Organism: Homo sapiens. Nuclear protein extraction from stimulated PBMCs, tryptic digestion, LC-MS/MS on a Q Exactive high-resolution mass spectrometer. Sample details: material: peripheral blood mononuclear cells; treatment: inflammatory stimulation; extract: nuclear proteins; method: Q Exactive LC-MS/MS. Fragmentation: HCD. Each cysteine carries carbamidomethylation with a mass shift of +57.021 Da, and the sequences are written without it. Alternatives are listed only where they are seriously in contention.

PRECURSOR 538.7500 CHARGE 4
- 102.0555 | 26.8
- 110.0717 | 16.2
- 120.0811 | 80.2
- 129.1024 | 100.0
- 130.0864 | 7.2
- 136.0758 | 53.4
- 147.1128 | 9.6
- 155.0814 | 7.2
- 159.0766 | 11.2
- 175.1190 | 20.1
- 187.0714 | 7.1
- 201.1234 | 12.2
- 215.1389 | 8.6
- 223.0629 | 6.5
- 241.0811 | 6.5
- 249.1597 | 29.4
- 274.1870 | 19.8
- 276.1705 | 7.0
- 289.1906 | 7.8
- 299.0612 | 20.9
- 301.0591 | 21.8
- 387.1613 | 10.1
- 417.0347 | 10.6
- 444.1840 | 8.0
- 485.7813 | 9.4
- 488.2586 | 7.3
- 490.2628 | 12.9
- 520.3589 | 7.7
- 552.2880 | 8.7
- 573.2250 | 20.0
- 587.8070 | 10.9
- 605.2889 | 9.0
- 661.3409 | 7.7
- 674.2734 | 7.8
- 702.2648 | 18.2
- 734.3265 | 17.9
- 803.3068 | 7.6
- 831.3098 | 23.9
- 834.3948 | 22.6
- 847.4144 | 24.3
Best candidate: RDDGEEEFAGAKLEDSEVR [confident]
PTMs: none
Matched intensity: 49%
Taxon: Homo sapiens
Assigned peaks: E immonium (102.0555), F immonium (120.0811), internal GE-CO (159.0766), y1 (175.1190), internal GE (187.0714), y2 (274.1870), b3 (387.1613), b4 (444.1840), y8^2 (488.2586), y4 (490.2628), y10^2 (552.2880), b5 (573.2250), y11^2 (587.8070), y5 (605.2889), y12^2 (661.3409), a6 (674.2734), b6 (702.2648), y6 (734.3265), b7 (831.3098), y7 (847.4144)